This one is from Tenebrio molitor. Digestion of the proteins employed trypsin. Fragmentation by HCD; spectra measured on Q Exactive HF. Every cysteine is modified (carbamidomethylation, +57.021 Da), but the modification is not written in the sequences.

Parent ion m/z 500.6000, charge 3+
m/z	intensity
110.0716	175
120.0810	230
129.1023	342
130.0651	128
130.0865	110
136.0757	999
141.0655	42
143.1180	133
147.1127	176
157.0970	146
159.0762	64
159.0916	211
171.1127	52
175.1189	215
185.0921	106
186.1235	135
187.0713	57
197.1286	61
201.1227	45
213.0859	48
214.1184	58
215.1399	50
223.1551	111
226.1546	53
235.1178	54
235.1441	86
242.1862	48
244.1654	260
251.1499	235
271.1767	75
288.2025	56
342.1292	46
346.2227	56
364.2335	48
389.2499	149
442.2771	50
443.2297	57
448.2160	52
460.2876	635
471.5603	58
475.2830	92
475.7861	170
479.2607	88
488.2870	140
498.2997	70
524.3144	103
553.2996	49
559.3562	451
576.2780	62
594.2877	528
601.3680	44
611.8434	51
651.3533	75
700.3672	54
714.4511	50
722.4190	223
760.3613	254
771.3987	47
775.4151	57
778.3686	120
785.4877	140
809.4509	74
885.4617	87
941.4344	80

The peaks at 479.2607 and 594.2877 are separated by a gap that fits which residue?
The residue mass of aspartate (D) is 115.0269, which matches the gap of 115.0270.

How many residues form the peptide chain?
The peptide has 13 residues.

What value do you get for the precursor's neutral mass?
Applying (m/z − 1.00728) × 3 yields 1498.778 Da.

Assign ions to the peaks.
136.0757 -> immonium Y, 460.2876 -> y4, 594.2877 -> b5, 559.3562 -> y5, 760.3613 -> b7-H2O, 251.1499 -> b2, 722.4190 -> y6, 175.1189 -> y1, 110.0716 -> immonium H, 389.2499 -> y3, 157.0970 -> internal-PS-CO, 186.1235 -> y3-H2O++, 143.1180 -> internal-VA-CO, 778.3686 -> b7, 223.1551 -> a2, 185.0921 -> internal-PS, 479.2607 -> b4, 941.4344 -> b8, 271.1767 -> y2-NH3, 809.4509 -> y7, 576.2780 -> b5-H2O, 197.1286 -> internal-TL-H2O, 288.2025 -> y2, 346.2227 -> b3-H2O, 171.1127 -> internal-VA, 215.1399 -> internal-TL, 442.2771 -> y4-H2O, 213.0859 -> internal-DP, 364.2335 -> b3

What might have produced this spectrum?
1. HLLDDPSYVATLR	99%

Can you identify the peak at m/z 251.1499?
The peak at m/z 251.1499 is the ion b2, which here means the first 2 residues (HL), charge 1+.

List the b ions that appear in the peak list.
b2, b3, b4, b5, b7 and b8.